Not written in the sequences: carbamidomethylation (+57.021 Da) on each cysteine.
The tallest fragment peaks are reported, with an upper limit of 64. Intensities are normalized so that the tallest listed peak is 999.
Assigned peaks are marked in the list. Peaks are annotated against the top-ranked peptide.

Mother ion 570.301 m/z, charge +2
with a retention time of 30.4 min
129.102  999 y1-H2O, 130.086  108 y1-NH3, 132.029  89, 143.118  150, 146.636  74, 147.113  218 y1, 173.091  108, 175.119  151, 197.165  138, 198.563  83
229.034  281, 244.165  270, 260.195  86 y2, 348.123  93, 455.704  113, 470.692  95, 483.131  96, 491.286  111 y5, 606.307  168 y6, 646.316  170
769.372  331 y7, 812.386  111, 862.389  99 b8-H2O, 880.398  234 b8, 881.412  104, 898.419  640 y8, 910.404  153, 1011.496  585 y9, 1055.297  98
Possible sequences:
  KLEYDSGSLK | 0.99
PTMs: none
Intensity explained: 60%
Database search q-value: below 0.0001
Protein's organism: Homo sapiens
Observed mass: 1138.587 Da
Order taken from the database: S6-S8

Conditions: Species of origin: Homo sapiens. Proteins were cut into peptides with trypsin. MS2 spectra: HCD, acquired on Orbitrap Eclipse.